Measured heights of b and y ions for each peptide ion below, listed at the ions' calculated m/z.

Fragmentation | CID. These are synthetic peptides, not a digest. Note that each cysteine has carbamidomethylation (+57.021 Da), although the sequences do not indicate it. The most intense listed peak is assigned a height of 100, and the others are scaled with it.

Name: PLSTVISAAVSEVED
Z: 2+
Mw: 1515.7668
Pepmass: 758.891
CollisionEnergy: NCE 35
peaks:
- moz: 263.087
  y: 7.5
  assignment: "y2+"
- moz: 298.176
  y: 2.5
  assignment: "b3+"
- moz: 362.156
  y: 7.5
  assignment: "y3+"
- moz: 399.224
  y: 6.2
  assignment: "b4+"
- moz: 491.198
  y: 6.2
  assignment: "y4+"
- moz: 498.292
  y: 23.8
  assignment: "b5+"
- moz: 578.230
  y: 73.7
  assignment: "y5+"
- moz: 611.376
  y: 58.7
  assignment: "b6+"
- moz: 677.299
  y: 66.3
  assignment: "y6+"
- moz: 698.408
  y: 12.5
  assignment: "b7+"
- moz: 748.336
  y: 42.5
  assignment: "y7+"
- moz: 769.445
  y: 20.0
  assignment: "b8+"
- moz: 819.373
  y: 11.2
  assignment: "y8+"
- moz: 840.483
  y: 52.5
  assignment: "b9+"
- moz: 906.405
  y: 68.8
  assignment: "y9+"
- moz: 939.551
  y: 100.0
  assignment: "b10+"
- moz: 1019.489
  y: 37.5
  assignment: "y10+"
- moz: 1026.583
  y: 10.0
  assignment: "b11+"
- moz: 1118.558
  y: 2.5
  assignment: "y11+"
- moz: 1155.626
  y: 13.7
  assignment: "b12+"
- moz: 1219.605
  y: 3.8
  assignment: "y12+"
- moz: 1254.694
  y: 28.8
  assignment: "b13+"

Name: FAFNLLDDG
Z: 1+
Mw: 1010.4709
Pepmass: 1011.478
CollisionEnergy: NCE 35
peaks:
- moz: 480.224
  y: 4.0
  assignment: "b4+"
- moz: 532.261
  y: 3.0
  assignment: "y5+"
- moz: 593.308
  y: 22.0
  assignment: "b5+"
- moz: 646.304
  y: 8.0
  assignment: "y6+"
- moz: 706.392
  y: 33.0
  assignment: "b6+"
- moz: 793.373
  y: 13.0
  assignment: "y7+"
- moz: 821.419
  y: 40.0
  assignment: "b7+"
- moz: 864.410
  y: 3.0
  assignment: "y8+"
- moz: 936.446
  y: 100.0
  assignment: "b8+"

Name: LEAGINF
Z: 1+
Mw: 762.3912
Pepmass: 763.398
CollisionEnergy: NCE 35
peaks:
- moz: 243.134
  y: 4.0
  assignment: "b2+"
- moz: 280.129
  y: 11.0
  assignment: "y2+"
- moz: 314.171
  y: 8.0
  assignment: "b3+"
- moz: 371.193
  y: 15.0
  assignment: "b4+"
- moz: 393.213
  y: 6.0
  assignment: "y3+"
- moz: 450.235
  y: 7.0
  assignment: "y4+"
- moz: 484.277
  y: 56.0
  assignment: "b5+"
- moz: 521.272
  y: 50.0
  assignment: "y5+"
- moz: 598.320
  y: 100.0
  assignment: "b6+"
- moz: 650.314
  y: 4.0
  assignment: "y6+"

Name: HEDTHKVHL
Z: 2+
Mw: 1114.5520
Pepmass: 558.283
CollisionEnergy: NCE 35
peaks:
- moz: 248.666
  y: 9.0
  assignment: "y4++"
- moz: 267.109
  y: 21.0
  assignment: "b2+"
- moz: 269.161
  y: 30.0
  assignment: "y2+"
- moz: 368.229
  y: 12.0
  assignment: "y3+"
- moz: 382.136
  y: 16.0
  assignment: "b3+"
- moz: 424.206
  y: 12.0
  assignment: "b7++"
- moz: 483.183
  y: 10.0
  assignment: "b4+"
- moz: 489.754
  y: 14.0
  assignment: "y8++"
- moz: 492.736
  y: 100.0
  assignment: "b8++"
- moz: 496.324
  y: 11.0
  assignment: "y4+"
- moz: 620.242
  y: 11.0
  assignment: "b5+"
- moz: 633.383
  y: 5.0
  assignment: "y5+"
- moz: 734.431
  y: 12.0
  assignment: "y6+"
- moz: 748.337
  y: 22.0
  assignment: "b6+"
- moz: 847.406
  y: 17.0
  assignment: "b7+"
- moz: 849.458
  y: 31.0
  assignment: "y7+"
- moz: 978.500
  y: 7.0
  assignment: "y8+"

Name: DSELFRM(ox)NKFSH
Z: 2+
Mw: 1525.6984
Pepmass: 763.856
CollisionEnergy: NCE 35
peaks:
- moz: 243.109
  y: 20.0
  assignment: "y2+"
- moz: 332.109
  y: 6.0
  assignment: "b3+"
- moz: 390.177
  y: 25.0
  assignment: "y3+"
- moz: 445.193
  y: 7.0
  assignment: "b4+"
- moz: 448.203
  y: 2.0
  assignment: "b7++"
- moz: 468.229
  y: 4.0
  assignment: "y7++"
- moz: 505.224
  y: 2.0
  assignment: "b8++"
- moz: 518.272
  y: 10.0
  assignment: "y4+"
- moz: 541.764
  y: 8.0
  assignment: "y8++"
- moz: 569.271
  y: 5.0
  assignment: "b9++"
- moz: 592.261
  y: 6.0
  assignment: "b5+"
- moz: 598.306
  y: 26.0
  assignment: "y9++"
- moz: 632.315
  y: 11.0
  assignment: "y5+"
- moz: 642.806
  y: 21.0
  assignment: "b10++"
- moz: 662.827
  y: 9.0
  assignment: "y10++"
- moz: 686.322
  y: 55.0
  assignment: "b11++"
- moz: 706.343
  y: 100.0
  assignment: "y11++"
- moz: 748.362
  y: 19.0
  assignment: "b6+"
- moz: 779.350
  y: 5.0
  assignment: "y6+"
- moz: 895.398
  y: 5.0
  assignment: "b7+"
- moz: 935.452
  y: 12.0
  assignment: "y7+"
- moz: 1009.441
  y: 13.0
  assignment: "b8+"
- moz: 1082.520
  y: 8.0
  assignment: "y8+"
- moz: 1137.536
  y: 35.0
  assignment: "b9+"
- moz: 1195.604
  y: 2.0
  assignment: "y9+"
- moz: 1284.604
  y: 36.0
  assignment: "b10+"
- moz: 1371.636
  y: 26.0
  assignment: "b11+"

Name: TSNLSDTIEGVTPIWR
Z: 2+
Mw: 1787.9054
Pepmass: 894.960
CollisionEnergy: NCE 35
peaks:
- moz: 361.198
  y: 5.0
  assignment: "y2+"
- moz: 416.214
  y: 3.0
  assignment: "b4+"
- moz: 503.246
  y: 3.0
  assignment: "b5+"
- moz: 571.335
  y: 69.0
  assignment: "y4+"
- moz: 618.273
  y: 4.0
  assignment: "b6+"
- moz: 643.841
  y: 1.0
  assignment: "y11++"
- moz: 672.383
  y: 100.0
  assignment: "y5+"
- moz: 687.357
  y: 1.0
  assignment: "y12++"
- moz: 719.321
  y: 5.0
  assignment: "b7+"
- moz: 743.899
  y: 2.0
  assignment: "y13++"
- moz: 771.451
  y: 10.0
  assignment: "y6+"
- moz: 800.920
  y: 3.0
  assignment: "y14++"
- moz: 828.473
  y: 42.0
  assignment: "y7+"
- moz: 832.405
  y: 13.0
  assignment: "b8+"
- moz: 844.436
  y: 2.0
  assignment: "y15++"
- moz: 957.515
  y: 45.0
  assignment: "y8+"
- moz: 961.447
  y: 12.0
  assignment: "b9+"
- moz: 1018.469
  y: 6.0
  assignment: "b10+"
- moz: 1070.599
  y: 9.0
  assignment: "y9+"
- moz: 1117.537
  y: 47.0
  assignment: "b11+"
- moz: 1171.647
  y: 6.0
  assignment: "y10+"
- moz: 1218.585
  y: 32.0
  assignment: "b12+"
- moz: 1286.674
  y: 11.0
  assignment: "y11+"
- moz: 1373.706
  y: 12.0
  assignment: "y12+"
- moz: 1428.722
  y: 8.0
  assignment: "b14+"
- moz: 1486.790
  y: 1.0
  assignment: "y13+"
- moz: 1614.801
  y: 4.0
  assignment: "b15+"

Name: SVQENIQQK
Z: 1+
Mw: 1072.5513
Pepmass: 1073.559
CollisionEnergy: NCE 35
peaks:
- moz: 315.166
  y: 4.0
  assignment: "b3+"
- moz: 403.230
  y: 31.0
  assignment: "y3+"
- moz: 444.209
  y: 11.0
  assignment: "b4+"
- moz: 516.314
  y: 39.0
  assignment: "y4+"
- moz: 558.252
  y: 26.0
  assignment: "b5+"
- moz: 630.357
  y: 84.0
  assignment: "y5+"
- moz: 671.336
  y: 100.0
  assignment: "b6+"
- moz: 759.400
  y: 51.0
  assignment: "y6+"
- moz: 799.394
  y: 25.0
  assignment: "b7+"
- moz: 887.458
  y: 46.0
  assignment: "y7+"
- moz: 927.453
  y: 32.0
  assignment: "b8+"
- moz: 986.527
  y: 4.0
  assignment: "y8+"

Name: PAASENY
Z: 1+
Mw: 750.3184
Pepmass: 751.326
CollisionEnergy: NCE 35
peaks:
- moz: 240.134
  y: 18.9
  assignment: "b3+"
- moz: 296.124
  y: 34.4
  assignment: "y2+"
- moz: 327.166
  y: 22.2
  assignment: "b4+"
- moz: 425.167
  y: 5.6
  assignment: "y3+"
- moz: 456.209
  y: 100.0
  assignment: "b5+"
- moz: 512.199
  y: 24.4
  assignment: "y4+"
- moz: 570.252
  y: 88.9
  assignment: "b6+"
- moz: 583.236
  y: 31.1
  assignment: "y5+"
- moz: 654.273
  y: 7.8
  assignment: "y6+"

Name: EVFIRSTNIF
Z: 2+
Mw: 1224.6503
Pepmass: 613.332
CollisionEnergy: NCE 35
peaks:
- moz: 229.118
  y: 4.0
  assignment: "b2+"
- moz: 279.170
  y: 10.0
  assignment: "y2+"
- moz: 376.187
  y: 5.0
  assignment: "b3+"
- moz: 393.213
  y: 3.0
  assignment: "y3+"
- moz: 417.229
  y: 2.0
  assignment: "b7++"
- moz: 425.743
  y: 5.0
  assignment: "y7++"
- moz: 474.251
  y: 18.0
  assignment: "b8++"
- moz: 489.271
  y: 4.0
  assignment: "b4+"
- moz: 494.261
  y: 1.0
  assignment: "y4+"
- moz: 499.277
  y: 14.0
  assignment: "y8++"
- moz: 530.793
  y: 100.0
  assignment: "b9++"
- moz: 548.811
  y: 1.0
  assignment: "y9++"
- moz: 581.293
  y: 8.0
  assignment: "y5+"
- moz: 645.372
  y: 8.0
  assignment: "b5+"
- moz: 732.404
  y: 2.0
  assignment: "b6+"
- moz: 737.394
  y: 17.0
  assignment: "y6+"
- moz: 833.452
  y: 9.0
  assignment: "b7+"
- moz: 850.478
  y: 8.0
  assignment: "y7+"
- moz: 947.495
  y: 26.0
  assignment: "b8+"
- moz: 997.547
  y: 16.0
  assignment: "y8+"
- moz: 1060.579
  y: 12.0
  assignment: "b9+"